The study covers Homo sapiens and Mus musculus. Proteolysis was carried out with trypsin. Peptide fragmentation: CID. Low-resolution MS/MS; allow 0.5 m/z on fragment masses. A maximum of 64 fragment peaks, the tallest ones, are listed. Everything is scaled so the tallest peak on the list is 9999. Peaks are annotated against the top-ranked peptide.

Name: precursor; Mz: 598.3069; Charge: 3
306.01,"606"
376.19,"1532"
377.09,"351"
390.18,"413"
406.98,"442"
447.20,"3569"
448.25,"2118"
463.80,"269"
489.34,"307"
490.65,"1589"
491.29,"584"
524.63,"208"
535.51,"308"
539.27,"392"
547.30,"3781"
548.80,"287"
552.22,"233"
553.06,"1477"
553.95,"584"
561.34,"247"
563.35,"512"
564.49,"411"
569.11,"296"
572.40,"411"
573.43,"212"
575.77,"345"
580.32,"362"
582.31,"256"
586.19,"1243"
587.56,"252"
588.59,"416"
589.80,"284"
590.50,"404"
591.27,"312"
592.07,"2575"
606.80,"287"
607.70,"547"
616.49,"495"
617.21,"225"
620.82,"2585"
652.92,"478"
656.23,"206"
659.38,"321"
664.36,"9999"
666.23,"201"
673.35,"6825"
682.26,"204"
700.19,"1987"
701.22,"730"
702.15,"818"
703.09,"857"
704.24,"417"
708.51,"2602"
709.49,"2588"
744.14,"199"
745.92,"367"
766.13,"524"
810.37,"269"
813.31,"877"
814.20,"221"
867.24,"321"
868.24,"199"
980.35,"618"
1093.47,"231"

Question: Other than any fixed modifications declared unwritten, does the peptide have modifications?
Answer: Yes. Modification(s): a TMT 6/10/11-plex tag on the N-terminus.

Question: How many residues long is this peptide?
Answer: It contains 13 residues.

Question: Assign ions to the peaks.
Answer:
- 390.18: y3
- 553.06: y4
- 700.19: y5
- 813.31: y6
- 463.80: y7²⁺
- 617.21: y10²⁺
- 867.24: b6
- 980.35: b7
- 490.65: b7²⁺
- 1093.47: b8
- 547.30: b8²⁺
- 620.82: b9²⁺
- 702.15: b10²⁺
- 553.95: y4+i
- 701.22: y5+i
- 814.20: y6+i
- 868.24: b6+i

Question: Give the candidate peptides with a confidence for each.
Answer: [+229.1629]-NSESGYILFYQSR [99%]

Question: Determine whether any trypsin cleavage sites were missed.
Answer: No missed cleavages.

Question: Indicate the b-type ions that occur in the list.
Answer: b6, b7, b8, b9 and b10.

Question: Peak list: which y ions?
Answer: y3, y4, y5, y6, y7 and y10.